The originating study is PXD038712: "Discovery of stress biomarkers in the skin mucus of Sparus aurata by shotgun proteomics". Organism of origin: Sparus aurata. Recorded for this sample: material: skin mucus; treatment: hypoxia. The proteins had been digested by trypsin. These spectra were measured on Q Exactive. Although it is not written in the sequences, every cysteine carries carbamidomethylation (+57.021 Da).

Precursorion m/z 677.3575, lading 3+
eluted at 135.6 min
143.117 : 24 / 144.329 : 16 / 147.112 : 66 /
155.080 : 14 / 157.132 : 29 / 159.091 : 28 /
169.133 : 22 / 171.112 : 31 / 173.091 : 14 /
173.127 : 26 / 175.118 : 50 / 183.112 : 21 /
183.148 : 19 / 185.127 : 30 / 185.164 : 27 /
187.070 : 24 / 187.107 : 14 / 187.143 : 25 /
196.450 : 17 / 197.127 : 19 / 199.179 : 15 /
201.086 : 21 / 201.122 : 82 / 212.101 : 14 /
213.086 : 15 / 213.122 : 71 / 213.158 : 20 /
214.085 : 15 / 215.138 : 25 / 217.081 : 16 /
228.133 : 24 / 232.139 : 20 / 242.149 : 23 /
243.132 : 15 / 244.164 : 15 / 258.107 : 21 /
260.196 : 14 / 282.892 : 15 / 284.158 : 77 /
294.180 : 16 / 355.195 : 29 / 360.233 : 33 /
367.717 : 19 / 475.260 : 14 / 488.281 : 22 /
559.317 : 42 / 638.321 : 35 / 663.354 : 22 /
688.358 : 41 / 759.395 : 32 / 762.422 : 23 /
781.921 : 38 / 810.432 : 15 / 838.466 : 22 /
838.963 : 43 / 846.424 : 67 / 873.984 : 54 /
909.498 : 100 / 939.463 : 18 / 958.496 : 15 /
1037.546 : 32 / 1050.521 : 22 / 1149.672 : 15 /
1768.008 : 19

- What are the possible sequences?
  IGAAHNVVFAGFSAEALAER (0.90)

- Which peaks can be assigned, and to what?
  a2 143.117, b2 171.112, y1 175.118, b3 242.149, y4 488.281, y5 559.317, b7 663.354, y6 688.358, y7 759.395, b8 762.422, y8 846.424, b9 909.498, b11 1037.546, y10 1050.521

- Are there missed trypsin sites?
  No site was missed.

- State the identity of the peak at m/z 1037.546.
  For m/z 1037.546, the assignment is b11: the first 11 residues (IGAAHNVVFAG), charge 1+.

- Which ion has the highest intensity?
  The m/z 909.498 peak is b9, meaning the first 9 residues (IGAAHNVVF), charge 1+.